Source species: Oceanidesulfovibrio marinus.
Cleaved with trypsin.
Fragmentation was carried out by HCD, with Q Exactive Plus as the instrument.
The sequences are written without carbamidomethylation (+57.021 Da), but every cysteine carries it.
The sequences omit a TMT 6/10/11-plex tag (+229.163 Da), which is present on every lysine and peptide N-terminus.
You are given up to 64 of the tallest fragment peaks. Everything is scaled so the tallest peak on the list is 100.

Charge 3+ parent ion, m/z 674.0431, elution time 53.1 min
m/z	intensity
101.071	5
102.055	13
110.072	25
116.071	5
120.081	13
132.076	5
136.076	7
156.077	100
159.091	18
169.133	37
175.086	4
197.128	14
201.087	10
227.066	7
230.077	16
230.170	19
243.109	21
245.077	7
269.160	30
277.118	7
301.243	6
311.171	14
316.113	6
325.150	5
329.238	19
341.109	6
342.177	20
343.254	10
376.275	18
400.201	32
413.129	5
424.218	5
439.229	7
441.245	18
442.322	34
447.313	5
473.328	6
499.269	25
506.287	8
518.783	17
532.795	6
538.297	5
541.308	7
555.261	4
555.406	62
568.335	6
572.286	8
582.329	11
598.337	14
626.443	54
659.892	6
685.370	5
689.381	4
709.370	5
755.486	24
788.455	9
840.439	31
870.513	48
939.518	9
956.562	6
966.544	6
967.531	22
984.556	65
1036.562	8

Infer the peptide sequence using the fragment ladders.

Since the precursor at m/z 674.0431 has charge 3+, its neutral mass is 2019.107 Da.

y series from the C-terminal end, starting value H2O + H+ (19.018):
y1 156.077: +137.059 = H
y2 269.160: +113.083 = L/I
y3 400.201: +131.041 = M
y4 499.269: +99.068 = V
y5 598.337: +99.068 = V
y7 840.439: +242.102 = a gap that fits N + Q (order open)
y9 1036.562: +196.123 = a gap that fits P + V (order open)
From the last y ion up to MH+: 983.55 = an open gap

Series: b; read from: N-terminus; start: a proton (1.007):
b1 329.238: +328.231 = V with the terminal +229.16
b2 442.322: +113.084 = L/I
b3 555.406: +113.084 = L/I
b4 626.443: +71.037 = A
b5 755.486: +129.043 = E
b6 870.513: +115.027 = D
b7 984.556: +114.043 = N

That gives VLLAEDN{196.123}{242.102}VVMLH; these steps do not settle the rest. L stands for leucine or isoleucine, which have the same mass.

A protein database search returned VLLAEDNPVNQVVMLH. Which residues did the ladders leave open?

Gap 196.123 -> PV (196.121)
Gap 242.102 -> NQ (242.102)
Calculated mass 2019.103 Da; observed 2019.107 Da.

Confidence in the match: 99%
Assignments: Q immonium (101.07); E immonium (102.06); H immonium (110.07); y1+ (156.08); internal-PV-CO (169.13); internal-PV (197.13); internal-AE (201.09); internal-ED-H2O (227.07); internal-DN (230.08); cleaved tag (230.17); internal-NQ (243.11); internal-ED (245.08); y2+ (269.16); a1+ (301.24); internal-NPV (311.17); internal-AED (316.11); b1+ (329.24); internal-VNQ (342.18); y3+ (400.20); internal-PVNQ (439.23); internal-VNQV (441.25); b2+ (442.32); y4+ (499.27); y9++ (518.78); internal-PVNQV (538.30); b3+ (555.41); y5+ (598.34); b4+ (626.44); y6-NH3+ (709.37); b5+ (755.49); y7+ (840.44); b6+ (870.51); a7+ (956.56); b7-H2O+ (966.54); b7-NH3+ (967.53); b7+ (984.56); y9+ (1036.56)